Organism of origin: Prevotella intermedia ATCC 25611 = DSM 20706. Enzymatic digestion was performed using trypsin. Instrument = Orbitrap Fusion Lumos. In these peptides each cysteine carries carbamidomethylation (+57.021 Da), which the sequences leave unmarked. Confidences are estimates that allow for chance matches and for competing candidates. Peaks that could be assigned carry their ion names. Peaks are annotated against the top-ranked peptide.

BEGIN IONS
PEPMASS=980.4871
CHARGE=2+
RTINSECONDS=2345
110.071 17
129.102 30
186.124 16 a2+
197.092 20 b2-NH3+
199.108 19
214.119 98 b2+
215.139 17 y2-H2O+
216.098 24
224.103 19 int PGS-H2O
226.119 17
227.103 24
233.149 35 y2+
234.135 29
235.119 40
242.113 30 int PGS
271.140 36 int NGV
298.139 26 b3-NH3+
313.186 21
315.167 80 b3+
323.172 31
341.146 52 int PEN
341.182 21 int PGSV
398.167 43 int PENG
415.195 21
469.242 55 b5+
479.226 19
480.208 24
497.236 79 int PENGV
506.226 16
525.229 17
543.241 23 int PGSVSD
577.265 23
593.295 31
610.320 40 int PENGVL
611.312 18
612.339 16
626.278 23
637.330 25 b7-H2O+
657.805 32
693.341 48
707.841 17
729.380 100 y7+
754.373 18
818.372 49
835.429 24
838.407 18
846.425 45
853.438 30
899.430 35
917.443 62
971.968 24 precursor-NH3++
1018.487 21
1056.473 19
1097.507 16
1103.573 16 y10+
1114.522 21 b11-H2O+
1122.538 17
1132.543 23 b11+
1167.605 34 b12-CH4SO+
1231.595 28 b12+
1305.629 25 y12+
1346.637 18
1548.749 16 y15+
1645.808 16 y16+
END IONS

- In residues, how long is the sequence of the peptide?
  19 residues.

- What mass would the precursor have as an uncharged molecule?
  Result 1958.960 Da; calc: (m/z − 1.00728) × 2.

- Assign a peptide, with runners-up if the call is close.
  {"VNTPGSVSDM(+15.99)KVPENGVLT": 0.99}

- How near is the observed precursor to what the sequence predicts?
  Error -1.2 ppm vs. calculated m/z 980.4882.

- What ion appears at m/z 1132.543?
  Ion: b11+. m/z: 1132.543. Corresponds to the first 11 residues (VNTPGSVSDMK), charge 1+.